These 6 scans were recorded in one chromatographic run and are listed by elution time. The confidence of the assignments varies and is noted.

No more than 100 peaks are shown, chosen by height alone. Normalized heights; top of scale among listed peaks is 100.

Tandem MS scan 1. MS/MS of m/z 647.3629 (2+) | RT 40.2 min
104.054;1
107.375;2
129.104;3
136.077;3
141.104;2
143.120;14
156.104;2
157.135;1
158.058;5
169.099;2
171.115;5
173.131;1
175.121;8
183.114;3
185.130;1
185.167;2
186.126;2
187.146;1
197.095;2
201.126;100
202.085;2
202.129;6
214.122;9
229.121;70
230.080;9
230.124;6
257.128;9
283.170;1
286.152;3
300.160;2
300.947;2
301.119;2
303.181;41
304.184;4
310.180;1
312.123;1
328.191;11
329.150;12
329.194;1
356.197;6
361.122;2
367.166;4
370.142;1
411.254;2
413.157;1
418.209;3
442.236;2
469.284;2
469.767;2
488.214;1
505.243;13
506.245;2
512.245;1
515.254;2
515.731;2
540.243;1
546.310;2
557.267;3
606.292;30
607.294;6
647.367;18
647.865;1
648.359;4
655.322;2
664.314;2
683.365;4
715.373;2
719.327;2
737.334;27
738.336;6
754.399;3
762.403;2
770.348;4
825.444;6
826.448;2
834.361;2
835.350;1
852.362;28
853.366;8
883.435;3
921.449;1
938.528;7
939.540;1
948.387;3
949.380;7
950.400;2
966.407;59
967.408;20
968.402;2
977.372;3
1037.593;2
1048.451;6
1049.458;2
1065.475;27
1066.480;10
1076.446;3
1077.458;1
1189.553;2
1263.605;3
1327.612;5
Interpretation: [Carbamyl]-NVVIAAHGNSLR
Assignment confidence: outside chance
Assignments:
* 158.06 = b1+
* 175.12 = y1+
* 257.13 = b2+
* 356.20 = b3+
* 469.28 = b4+
* 469.77 = y9++
* 546.31 = y5+
* 647.37 = precursor++
* 647.87 = precursor++ 13C
* 683.37 = y6+
* 754.40 = y7+
* 825.44 = y8+
* 826.45 = y8+ 13C
* 938.53 = y9+
* 1037.59 = y10+

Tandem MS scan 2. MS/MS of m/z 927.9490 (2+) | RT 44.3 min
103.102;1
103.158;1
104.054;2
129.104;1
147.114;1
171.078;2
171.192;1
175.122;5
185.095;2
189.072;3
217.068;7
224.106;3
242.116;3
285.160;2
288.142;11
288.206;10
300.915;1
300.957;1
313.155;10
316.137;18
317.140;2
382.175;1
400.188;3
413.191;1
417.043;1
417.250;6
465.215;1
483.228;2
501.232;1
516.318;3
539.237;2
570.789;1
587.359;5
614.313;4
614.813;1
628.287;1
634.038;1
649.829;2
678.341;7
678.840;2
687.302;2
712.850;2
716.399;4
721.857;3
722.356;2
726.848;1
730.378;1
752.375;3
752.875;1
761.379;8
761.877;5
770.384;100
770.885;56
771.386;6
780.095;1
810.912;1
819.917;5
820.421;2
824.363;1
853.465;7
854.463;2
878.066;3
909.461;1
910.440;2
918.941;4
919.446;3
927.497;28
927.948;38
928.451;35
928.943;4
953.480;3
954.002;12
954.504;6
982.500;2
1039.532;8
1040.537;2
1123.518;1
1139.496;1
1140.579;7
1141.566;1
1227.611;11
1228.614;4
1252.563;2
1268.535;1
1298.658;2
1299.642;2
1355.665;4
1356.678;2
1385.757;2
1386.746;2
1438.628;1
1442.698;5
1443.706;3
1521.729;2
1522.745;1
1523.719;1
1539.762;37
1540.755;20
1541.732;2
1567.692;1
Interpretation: [Formyl]-GMVPSGASTGEHEAVELR
Assignment confidence: probable
Theoretical neutral mass: 1853.8578 Da
Order taken from the database: G1-M2
Assignments:
* 104.05 = immonium M
* 175.12 = y1+
* 185.10 = internal-PS
* 189.07 = a2+
* 217.07 = b2+
* 224.11 = internal-PSG-H2O
* 242.12 = internal-PSG
* 288.14 = a3+
* 288.21 = y2+
* 313.16 = internal-PSGA
* 316.14 = b3+
* 317.14 = b3+ 13C
* 400.19 = internal-PSGAS
* 413.19 = b4+
* 417.25 = y3+
* 516.32 = y4+
* 539.24 = b6-H2O+
* 570.79 = y10++
* 587.36 = y5+
* 614.31 = y11++
* 614.81 = y11++ 13C
* 628.29 = b7+
* 649.83 = y12++
* 678.34 = y13++
* 678.84 = y13++ 13C
* 712.85 = y14-H2O++
* 716.40 = y6+
* 721.86 = y14++
* 722.36 = y14++ 13C
* 761.38 = y15-H2O++
* 761.88 = y15-H2O++ 13C
* 770.38 = y15++
* 770.89 = y15++ 13C
* 771.39 = y15++ 13C2
* 810.91 = y16-H2O++
* 819.92 = y16++
* 820.42 = y16++ 13C
* 853.47 = y7+
* 854.46 = y7+ 13C
* 918.94 = precursor-H2O++
* 919.45 = precursor-H2O++ 13C
* 927.95 = precursor++
* 928.45 = precursor++ 13C
* 982.50 = y8+
* 1039.53 = y9+
* 1040.54 = y9+ 13C
* 1139.50 = b12+
* 1140.58 = y10+
* 1227.61 = y11+
* 1228.61 = y11+ 13C
* 1268.54 = b13+
* 1298.66 = y12+
* 1355.67 = y13+
* 1356.68 = y13+ 13C
* 1438.63 = b15+
* 1442.70 = y14+
* 1443.71 = y14+ 13C
* 1539.76 = y15+
* 1540.76 = y15+ 13C
* 1567.69 = b16+

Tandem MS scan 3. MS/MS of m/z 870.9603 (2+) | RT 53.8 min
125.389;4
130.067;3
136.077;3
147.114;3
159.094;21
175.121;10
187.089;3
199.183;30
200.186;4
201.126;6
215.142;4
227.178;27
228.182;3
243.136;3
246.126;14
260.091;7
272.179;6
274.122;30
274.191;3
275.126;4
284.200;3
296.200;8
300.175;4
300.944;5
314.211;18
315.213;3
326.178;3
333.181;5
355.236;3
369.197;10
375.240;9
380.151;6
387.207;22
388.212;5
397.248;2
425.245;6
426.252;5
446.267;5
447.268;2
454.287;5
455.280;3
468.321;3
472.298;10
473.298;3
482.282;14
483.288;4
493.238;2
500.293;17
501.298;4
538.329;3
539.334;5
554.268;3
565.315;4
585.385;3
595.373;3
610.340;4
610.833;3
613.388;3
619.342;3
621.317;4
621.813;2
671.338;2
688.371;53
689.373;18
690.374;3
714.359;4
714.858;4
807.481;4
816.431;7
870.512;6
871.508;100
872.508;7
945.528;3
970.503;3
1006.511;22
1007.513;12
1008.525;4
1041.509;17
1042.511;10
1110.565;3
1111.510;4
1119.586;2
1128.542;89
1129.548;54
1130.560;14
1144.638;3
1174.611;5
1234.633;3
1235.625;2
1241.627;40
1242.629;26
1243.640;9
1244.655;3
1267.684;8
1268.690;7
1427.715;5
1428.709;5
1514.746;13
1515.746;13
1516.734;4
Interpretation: ILSWLSN[Ammonia-loss]GAQPSETVR
Assignment confidence: favoured
Assignments:
* 159.09 = immonium W
* 175.12 = y1+
* 199.18 = a2+
* 200.19 = a2+ 13C
* 201.13 = internal-LS
* 227.18 = b2+
* 228.18 = b2+ 13C
* 246.13 = internal-SW-CO
* 272.18 = internal-WL-CO
* 274.12 = internal-SW
* 274.19 = y2+
* 275.13 = internal-SW 13C
* 296.20 = b3-H2O+
* 300.18 = internal-WL
* 314.21 = b3+
* 315.21 = b3+ 13C
* 369.20 = internal-LSW-H2O
* 375.24 = y3+
* 387.21 = internal-LSW
* 388.21 = internal-LSW 13C
* 472.30 = a4+
* 473.30 = a4+ 13C
* 482.28 = b4-H2O+
* 483.29 = b4-H2O+ 13C
* 500.29 = b4+
* 501.30 = b4+ 13C
* 595.37 = b5-H2O+
* 621.32 = y12++
* 621.81 = y12++ 13C
* 671.34 = y6-NH3+
* 688.37 = y6+
* 689.37 = y6+ 13C
* 690.37 = y6+ 13C2
* 714.36 = y13++
* 714.86 = y13++ 13C
* 816.43 = y7+
* 1041.51 = y10+
* 1042.51 = y10+ 13C
* 1111.51 = y11-NH3+
* 1128.54 = y11+
* 1129.55 = y11+ 13C
* 1130.56 = y11+ 13C2
* 1241.63 = y12+
* 1242.63 = y12+ 13C
* 1243.64 = y12+ 13C2
* 1427.72 = y13+
* 1428.71 = y13+ 13C
* 1514.75 = y14+
* 1515.75 = y14+ 13C

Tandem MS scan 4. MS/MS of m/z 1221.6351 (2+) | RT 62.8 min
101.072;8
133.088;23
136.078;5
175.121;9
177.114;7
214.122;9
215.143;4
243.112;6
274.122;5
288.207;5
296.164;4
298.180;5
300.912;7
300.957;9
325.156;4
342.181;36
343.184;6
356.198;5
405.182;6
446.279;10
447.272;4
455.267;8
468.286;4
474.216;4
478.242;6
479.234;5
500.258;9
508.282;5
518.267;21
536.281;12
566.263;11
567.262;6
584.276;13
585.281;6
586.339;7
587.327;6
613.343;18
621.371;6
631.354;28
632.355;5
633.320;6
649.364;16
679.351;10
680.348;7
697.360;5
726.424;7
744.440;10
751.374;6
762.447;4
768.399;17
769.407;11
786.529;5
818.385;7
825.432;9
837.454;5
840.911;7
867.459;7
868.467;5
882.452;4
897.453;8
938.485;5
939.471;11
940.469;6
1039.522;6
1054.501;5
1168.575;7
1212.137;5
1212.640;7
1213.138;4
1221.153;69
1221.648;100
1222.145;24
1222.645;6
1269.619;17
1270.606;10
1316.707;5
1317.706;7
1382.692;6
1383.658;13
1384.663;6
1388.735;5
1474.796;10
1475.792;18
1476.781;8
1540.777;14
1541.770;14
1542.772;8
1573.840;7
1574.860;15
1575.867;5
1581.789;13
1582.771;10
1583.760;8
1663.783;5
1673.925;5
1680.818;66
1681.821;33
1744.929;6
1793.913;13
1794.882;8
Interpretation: IGYTTILPSINNTN[Deamidated]NNFFELR
Assignment confidence: favoured
Close rivals: IGYTTILPSINNTNN[Deamidated]NFFELR - outside chance
The peaks do not settle the modification site.
Assignments under the best match:
* 136.08 = immonium Y
* 175.12 = y1+
* 288.21 = y2+
* 298.18 = internal-LPS
* 342.18 = internal-INN
* 343.18 = internal-INN 13C
* 508.28 = a5+
* 518.27 = b5-H2O+
* 536.28 = b5+
* 621.37 = a6+
* 631.35 = b6-H2O+
* 632.36 = b6-H2O+ 13C
* 649.36 = b6+
* 744.44 = b7-H2O+
* 762.45 = b7+
* 825.43 = y6+
* 840.91 = y14++
* 897.45 = y15++
* 939.47 = y7+
* 940.47 = y7+ 13C
* 1054.50 = y8+
* 1269.62 = y10+
* 1383.66 = y11+
* 1384.66 = y11+ 13C
* 1388.74 = b13+
* 1663.78 = y14-NH3+
* 1680.82 = y14+
* 1681.82 = y14+ 13C
* 1793.91 = y15+

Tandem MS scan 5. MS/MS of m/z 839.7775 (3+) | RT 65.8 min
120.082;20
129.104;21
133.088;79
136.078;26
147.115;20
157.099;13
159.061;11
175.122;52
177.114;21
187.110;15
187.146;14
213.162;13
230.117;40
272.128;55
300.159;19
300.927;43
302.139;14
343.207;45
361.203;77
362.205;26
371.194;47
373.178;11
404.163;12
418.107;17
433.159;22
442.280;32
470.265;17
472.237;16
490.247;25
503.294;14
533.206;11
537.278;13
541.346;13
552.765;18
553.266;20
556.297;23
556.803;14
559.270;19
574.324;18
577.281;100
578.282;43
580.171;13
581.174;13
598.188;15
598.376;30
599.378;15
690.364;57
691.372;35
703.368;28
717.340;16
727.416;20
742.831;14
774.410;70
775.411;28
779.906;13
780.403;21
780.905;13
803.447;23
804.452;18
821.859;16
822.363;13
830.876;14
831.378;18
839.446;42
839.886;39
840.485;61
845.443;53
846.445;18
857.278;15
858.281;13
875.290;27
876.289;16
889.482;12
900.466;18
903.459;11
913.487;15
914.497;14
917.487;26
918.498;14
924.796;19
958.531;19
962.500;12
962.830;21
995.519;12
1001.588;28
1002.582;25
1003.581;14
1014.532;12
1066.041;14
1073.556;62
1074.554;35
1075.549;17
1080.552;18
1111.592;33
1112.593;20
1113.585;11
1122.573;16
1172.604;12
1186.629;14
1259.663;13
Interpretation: AGM[Oxidation]GAEAIKDLLASVDLAAEADQLK with an M+1 precursor
Assignment confidence: secure
Theoretical neutral mass: 2515.2840 Da
Order taken from the database: A1-A5, A7-I8, K9-L11, S14-V15, D22-L24
Assignments:
* 129.10 = y1-H2O+
* 147.12 = y1+
* 404.16 = b5+
* 503.29 = y4+
* 533.21 = b6+
* 537.28 = b11++
* 574.32 = y5+
* 703.37 = y6+
* 717.34 = b8+
* 774.41 = y7+
* 775.41 = y7+ 13C
* 779.91 = b16++
* 780.40 = b16++ 13C
* 780.91 = b16++ 13C2
* 839.45 = precursor+++
* 845.44 = y8+
* 846.45 = y8+ 13C
* 958.53 = y9+
* 1073.56 = y10+
* 1074.55 = y10+ 13C
* 1075.55 = y10+ 13C2
* 1186.63 = b12+
* 1259.66 = y12+

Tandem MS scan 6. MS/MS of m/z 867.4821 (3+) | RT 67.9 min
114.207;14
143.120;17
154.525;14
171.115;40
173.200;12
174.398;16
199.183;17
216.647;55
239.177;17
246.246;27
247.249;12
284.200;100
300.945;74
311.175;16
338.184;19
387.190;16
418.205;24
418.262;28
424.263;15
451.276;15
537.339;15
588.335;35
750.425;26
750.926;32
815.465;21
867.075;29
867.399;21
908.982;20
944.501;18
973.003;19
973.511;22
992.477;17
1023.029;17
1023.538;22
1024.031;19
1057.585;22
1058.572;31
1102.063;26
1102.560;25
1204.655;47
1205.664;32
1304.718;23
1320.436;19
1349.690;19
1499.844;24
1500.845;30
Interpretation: GLLLSAVESN[Deamidated]DPVVFLENIHLYR with an M+1 precursor
Assignment confidence: favoured
Close rivals: GLLLSAVESNDPVVFLENIHLYR with an M+2 precursor - outside chance
A deamidated peptide is hard to tell from a heavier isotope of the unmodified one.
Assignments under the best match:
* 143.12 = a2+
* 171.12 = b2+
* 284.20 = b3+
* 338.18 = y2+
* 387.19 = internal-SAVE
* 451.28 = y3+
* 537.34 = b6-H2O+
* 588.34 = y4+
* 750.43 = y12++
* 750.93 = y12++ 13C
* 815.47 = y6+
* 908.98 = y15++
* 944.50 = y7+
* 1023.03 = y17++
* 1023.54 = y17++ 13C
* 1024.03 = y17++ 13C2
* 1057.59 = y8+
* 1102.06 = y19++
* 1102.56 = y19++ 13C
* 1204.66 = y9+
* 1205.66 = y9+ 13C
* 1499.84 = y12+
* 1500.85 = y12+ 13C

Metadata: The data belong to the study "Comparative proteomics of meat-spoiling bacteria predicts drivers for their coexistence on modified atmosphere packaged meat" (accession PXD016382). Sample details: material: bacterial cells; medium: meat simulation medium; time: exponential growth phase. Enzyme used for proteolysis: trypsin. Precursors were fragmented using HCD; instrument: Q Exactive HF-X.